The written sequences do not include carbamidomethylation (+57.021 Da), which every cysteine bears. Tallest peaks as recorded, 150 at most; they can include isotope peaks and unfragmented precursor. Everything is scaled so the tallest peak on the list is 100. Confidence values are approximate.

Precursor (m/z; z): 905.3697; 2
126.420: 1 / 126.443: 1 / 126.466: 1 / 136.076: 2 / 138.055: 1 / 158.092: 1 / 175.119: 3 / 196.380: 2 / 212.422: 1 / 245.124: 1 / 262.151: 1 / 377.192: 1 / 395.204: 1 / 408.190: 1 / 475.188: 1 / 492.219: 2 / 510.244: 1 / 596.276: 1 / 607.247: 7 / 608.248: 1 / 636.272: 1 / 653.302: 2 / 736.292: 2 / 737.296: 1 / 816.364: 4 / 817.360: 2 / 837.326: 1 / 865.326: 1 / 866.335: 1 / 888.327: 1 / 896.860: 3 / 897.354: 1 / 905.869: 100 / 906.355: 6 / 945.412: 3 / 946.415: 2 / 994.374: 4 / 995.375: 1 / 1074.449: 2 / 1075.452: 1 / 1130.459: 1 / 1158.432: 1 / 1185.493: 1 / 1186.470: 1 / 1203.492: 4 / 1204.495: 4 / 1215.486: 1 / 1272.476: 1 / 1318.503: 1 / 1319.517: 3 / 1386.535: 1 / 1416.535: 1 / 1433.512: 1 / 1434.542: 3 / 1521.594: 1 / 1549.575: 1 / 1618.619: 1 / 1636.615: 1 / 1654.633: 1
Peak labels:
y1: 175.119
y2: 262.151
y6: 596.276
y7: 653.302
y8: 816.364
y9: 945.412
y10: 1074.449
y11: 1203.492
y12: 1318.503
b3: 377.192
b4: 492.219
b5: 607.247
b6: 736.292
b7: 865.326
b8: 994.374
y1-NH3: 158.092
y2-NH3: 245.124
y3-NH3: 408.190
y7-NH3: 636.272
y11-NH3: 1186.470
b4-NH3: 475.188
prec-NH3 2+: 896.860
imm Y: 136.076
b5 isotope: 608.248
b6 isotope: 737.296
y8 isotope: 817.360
b7 isotope: 866.335
prec-NH3 2+ isotope: 897.354
y9 isotope: 946.415
b8 isotope: 995.375
y10 isotope: 1075.452
y11 isotope: 1204.495
Putative peptide: YGRDDEEEYGGGGYSR (0.99)
PTMs: none; Molecular formula: C75H104N22O31; Calculated mass: 1808.7238 Da; Share of listed intensity explained: 31%; Bonds covered: 10 of 15; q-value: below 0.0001; Order not fixed by the main ion series: Y1-R3, G11-Y14

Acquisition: Sampled organism(s): Sordaria macrospora. The digesting enzyme was trypsin.